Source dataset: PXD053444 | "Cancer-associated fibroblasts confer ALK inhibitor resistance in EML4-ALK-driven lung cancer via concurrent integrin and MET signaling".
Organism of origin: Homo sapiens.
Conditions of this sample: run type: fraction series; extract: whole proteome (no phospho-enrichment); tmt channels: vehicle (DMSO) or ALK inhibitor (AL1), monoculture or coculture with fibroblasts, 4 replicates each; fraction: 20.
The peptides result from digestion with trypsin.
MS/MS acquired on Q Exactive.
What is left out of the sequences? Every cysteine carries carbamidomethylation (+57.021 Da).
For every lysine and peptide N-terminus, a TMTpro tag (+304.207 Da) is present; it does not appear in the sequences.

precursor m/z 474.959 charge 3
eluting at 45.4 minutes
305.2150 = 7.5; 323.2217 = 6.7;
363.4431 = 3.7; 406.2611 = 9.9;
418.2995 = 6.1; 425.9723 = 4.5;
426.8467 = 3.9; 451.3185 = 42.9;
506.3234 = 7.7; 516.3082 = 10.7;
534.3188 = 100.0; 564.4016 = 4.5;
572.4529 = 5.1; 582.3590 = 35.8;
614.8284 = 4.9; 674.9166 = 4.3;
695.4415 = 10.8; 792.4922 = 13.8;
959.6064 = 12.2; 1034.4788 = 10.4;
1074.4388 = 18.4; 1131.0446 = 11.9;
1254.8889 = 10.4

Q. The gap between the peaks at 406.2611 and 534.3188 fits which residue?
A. Delta = 128.0577; match: glutamine (Q) (residue mass 128.0586).

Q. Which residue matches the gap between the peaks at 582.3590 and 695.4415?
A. The distance between the peaks is 113.0825, which fits the residue mass of leucine or isoleucine (L/I), 113.0841.

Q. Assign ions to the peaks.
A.
* 305.2150 = tag ion
* 406.2611 = b(1)
* 451.3185 = y(1)
* 506.3234 = a(2)
* 516.3082 = b(2)-H2O
* 534.3188 = b(2)
* 582.3590 = y(2)
* 695.4415 = y(3)
* 792.4922 = y(4)

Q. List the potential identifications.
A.
  TQPPLMK 99%